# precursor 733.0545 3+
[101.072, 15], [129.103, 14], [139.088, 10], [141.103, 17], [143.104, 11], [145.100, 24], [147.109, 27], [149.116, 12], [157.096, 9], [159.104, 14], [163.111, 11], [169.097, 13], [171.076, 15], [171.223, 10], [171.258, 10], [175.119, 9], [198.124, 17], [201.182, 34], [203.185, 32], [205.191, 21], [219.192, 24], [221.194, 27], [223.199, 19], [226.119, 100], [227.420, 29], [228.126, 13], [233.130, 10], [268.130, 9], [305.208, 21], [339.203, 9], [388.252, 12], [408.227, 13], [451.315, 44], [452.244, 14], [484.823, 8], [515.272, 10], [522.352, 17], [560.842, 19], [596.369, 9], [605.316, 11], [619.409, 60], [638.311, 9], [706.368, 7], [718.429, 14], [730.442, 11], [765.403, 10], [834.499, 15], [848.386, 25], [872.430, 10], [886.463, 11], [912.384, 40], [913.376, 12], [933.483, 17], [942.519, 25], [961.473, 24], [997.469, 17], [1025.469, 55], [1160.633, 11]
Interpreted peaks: 451.315 (y(1) +K[+304.2054]), 522.352 (y(2) +A), 619.409 (y(3) +P), 834.499 (y(5) +SQ), 452.244 (b(1) +[+304.2054]-M[+15.9949]), 638.311 (b(3) +AD), 912.384 (b(6) +C[+57.0215]GG), 1025.469 (b(7) +L), 730.442 (y(4)-17), 848.386 (b(6)-64), 961.473 (b(7)-64), 997.469 (a(7)), 339.203 (LPQ internal), 101.072 (Q immonium)
Candidate sequences:
  [+304.2054]-M[+15.9949]ADC[+57.0215]GGLPQISQPAK[+304.2054], probability 0.99
Molecular formula: C79[13C]14H157N25[15N]2O29S2
Monoisotopic mass: 2196.1492 Da
Error: -3.4 ppm
Matched intensity: 32%
Taxon: Capra hircus
Order not shown by the fragments: A2-D3, C4-G6, P8-I10, S11-Q12

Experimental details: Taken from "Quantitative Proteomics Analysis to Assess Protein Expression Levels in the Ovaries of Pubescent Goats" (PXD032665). The sample was taken from Capra hircus. Conditions of this sample: strain: Anhui white goat; material: ovary; itraq mix: prepubertal and pubertal ovaries. Peptides were produced with trypsin as the protease. Measured on Q Exactive HF.